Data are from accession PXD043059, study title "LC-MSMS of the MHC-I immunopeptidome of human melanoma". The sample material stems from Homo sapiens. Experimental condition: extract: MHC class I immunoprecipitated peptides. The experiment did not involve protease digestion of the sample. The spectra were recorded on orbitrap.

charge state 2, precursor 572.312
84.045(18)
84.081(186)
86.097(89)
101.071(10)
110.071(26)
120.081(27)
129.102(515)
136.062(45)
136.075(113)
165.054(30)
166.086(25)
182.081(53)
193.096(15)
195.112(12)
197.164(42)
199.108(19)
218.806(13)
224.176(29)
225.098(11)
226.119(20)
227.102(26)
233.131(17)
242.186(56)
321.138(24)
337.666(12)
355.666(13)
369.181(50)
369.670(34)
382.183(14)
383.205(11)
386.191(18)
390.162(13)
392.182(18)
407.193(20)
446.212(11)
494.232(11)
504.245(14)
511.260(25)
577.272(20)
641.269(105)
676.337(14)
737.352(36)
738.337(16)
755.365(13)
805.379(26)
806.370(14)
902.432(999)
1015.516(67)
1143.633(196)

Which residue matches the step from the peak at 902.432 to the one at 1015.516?
The spacing of 113.084 matches leucine or isoleucine (L/I), whose residue mass is 113.084.

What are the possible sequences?
KLPERQPEF, almost certain, 99%

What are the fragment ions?
mz,ion
84.045,immonium E-H2O
84.081,immonium K-NH3
86.097,immonium L/I
101.071,immonium Q
120.081,immonium F
166.086,y1
199.108,PE-CO internal
224.176,b2-H2O
226.119,QP internal
227.102,PE internal
242.186,b2
383.205,PER internal
392.182,y3
511.260,PERQ internal
676.337,y5
737.352,PERQPE internal
805.379,y6
902.432,y7
1015.516,y8

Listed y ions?
y1, y3, y5, y6, y7 and y8.

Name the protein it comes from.
Centrosomal protein of 120 kDa (CEP120, Q8N960), residues 211 to 219.